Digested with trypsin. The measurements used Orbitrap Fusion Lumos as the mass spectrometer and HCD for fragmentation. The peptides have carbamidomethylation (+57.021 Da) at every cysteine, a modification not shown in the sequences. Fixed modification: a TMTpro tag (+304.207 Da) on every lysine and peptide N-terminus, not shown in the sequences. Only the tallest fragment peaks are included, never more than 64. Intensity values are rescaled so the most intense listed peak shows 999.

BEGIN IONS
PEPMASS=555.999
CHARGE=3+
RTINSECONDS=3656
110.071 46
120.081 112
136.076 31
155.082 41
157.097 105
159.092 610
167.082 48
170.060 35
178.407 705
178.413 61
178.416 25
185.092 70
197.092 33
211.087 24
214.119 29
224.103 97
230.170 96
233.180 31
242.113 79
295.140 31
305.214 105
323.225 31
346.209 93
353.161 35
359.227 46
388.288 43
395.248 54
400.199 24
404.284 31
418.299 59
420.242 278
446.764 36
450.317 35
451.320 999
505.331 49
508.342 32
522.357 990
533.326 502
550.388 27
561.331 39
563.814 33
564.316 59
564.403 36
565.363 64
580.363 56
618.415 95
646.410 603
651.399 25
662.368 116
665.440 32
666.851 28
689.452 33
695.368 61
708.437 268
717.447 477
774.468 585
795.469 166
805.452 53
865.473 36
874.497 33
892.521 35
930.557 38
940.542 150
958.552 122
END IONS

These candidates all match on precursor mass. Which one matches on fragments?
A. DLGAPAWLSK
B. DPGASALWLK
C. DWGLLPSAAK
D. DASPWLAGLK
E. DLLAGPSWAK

(E)
For the b and y ions, the match counts are 3 for A, 3 for B, 3 for C, 3 for D and 12 for E.

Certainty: almost certain
What each peak is:
451.32 y1
522.36 y2
708.44 y3
795.47 y4
892.52 y5
446.76 y5(2+)
420.24 b1
533.33 b2
646.41 b3
717.45 b4
774.47 b5
958.55 b7
346.21 y3-17(2+)
940.54 b7-18
505.33 a2
618.42 a3
689.45 a4
930.56 a7
155.08 int(GP)
157.10 int(PS-28)
167.08 int(PS-18)
185.09 int(PS)
224.10 int(GPS-18)
242.11 int(GPS)
159.09 imm(W)
305.21 whole tag